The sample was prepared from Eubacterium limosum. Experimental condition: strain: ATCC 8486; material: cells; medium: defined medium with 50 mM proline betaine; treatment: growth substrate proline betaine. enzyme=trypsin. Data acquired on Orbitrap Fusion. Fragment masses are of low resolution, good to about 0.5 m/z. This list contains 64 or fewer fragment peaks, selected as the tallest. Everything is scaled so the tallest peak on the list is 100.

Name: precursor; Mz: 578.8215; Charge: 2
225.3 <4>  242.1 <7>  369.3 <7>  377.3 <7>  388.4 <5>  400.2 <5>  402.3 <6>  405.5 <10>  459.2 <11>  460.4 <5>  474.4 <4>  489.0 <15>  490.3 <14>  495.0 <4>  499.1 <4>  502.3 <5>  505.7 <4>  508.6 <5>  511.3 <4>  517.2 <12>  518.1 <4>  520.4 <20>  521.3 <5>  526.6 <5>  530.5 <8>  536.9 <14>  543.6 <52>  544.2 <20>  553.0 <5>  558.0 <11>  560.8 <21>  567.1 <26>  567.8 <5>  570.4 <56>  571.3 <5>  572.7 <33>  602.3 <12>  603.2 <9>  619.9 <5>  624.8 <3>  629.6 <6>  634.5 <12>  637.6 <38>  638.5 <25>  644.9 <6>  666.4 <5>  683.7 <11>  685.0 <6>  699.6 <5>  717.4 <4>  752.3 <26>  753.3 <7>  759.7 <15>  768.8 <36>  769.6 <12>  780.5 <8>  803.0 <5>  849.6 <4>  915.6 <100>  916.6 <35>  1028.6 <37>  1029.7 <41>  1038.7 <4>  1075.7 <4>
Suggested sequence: KIYDFITTR, probability 99%
Mods: none
Explained intensity: 35%
Cleavages seen: 6 of 8
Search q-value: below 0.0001
Measured neutral mass: 1155.628 Da
Residues whose order the peaks leave open: T7-R9
Ions assigned: 225.3: b2-NH3, 242.1: b2, 388.4: b3-NH3, 405.5: b3, 490.3: y4, 502.3: b4-H2O, 520.4: b4, 521.3: b4 13C, 637.6: y5, 752.3: y6, 753.3: y6 13C, 780.5: b6, 915.6: y7, 916.6: y7 13C, 1028.6: y8